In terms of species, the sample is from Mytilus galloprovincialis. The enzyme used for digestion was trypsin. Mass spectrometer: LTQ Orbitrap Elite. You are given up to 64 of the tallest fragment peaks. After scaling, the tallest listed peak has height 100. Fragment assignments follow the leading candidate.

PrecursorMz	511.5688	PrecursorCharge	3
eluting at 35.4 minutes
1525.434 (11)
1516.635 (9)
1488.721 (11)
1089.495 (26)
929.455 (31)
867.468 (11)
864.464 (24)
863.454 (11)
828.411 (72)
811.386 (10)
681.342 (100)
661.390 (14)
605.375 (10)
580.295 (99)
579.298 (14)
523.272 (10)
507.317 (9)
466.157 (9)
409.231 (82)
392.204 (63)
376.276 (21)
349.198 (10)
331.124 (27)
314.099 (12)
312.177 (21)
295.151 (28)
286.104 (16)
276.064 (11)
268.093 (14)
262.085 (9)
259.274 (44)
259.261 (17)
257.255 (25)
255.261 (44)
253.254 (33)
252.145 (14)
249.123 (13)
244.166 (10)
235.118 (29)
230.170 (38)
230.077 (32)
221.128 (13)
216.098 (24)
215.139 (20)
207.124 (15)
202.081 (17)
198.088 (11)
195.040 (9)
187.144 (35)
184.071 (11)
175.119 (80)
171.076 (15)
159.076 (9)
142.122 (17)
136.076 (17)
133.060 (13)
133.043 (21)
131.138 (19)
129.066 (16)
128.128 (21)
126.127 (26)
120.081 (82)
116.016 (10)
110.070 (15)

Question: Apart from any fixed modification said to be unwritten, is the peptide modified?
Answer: Yep: carbamidomethylation on C5.

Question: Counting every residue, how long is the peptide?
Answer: Its length is 13 residues.

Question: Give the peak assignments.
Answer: y1 (175.119), y2 (312.177), y3 (409.231), y4 (523.272), y5 (580.295), y6 (681.342), y7 (828.411), y8 (929.455), y9 (1089.495), b2 (215.139), y2-NH3 (295.151), y3-NH3 (392.204), y7-NH3 (811.386), a2 (187.144), internal-TG (159.076), internal-TN-H2O (198.088), internal-ND-CO (202.081), internal-PH-CO (207.124), internal-TN (216.098), internal-TF-CO (221.128), internal-ND (230.077), internal-PH (235.118), internal-TF (249.123), internal-C[+57.0215]T (262.085), internal-DC[+57.0215] (276.064), internal-TND (331.124), imm H (110.070), imm F (120.081), imm C(cam) (133.043)

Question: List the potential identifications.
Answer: ITNDC[+57.0215]TFTGNPHR (very strong)

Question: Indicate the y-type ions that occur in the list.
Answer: y1, y2, y3, y4, y5, y6, y7, y8 and y9.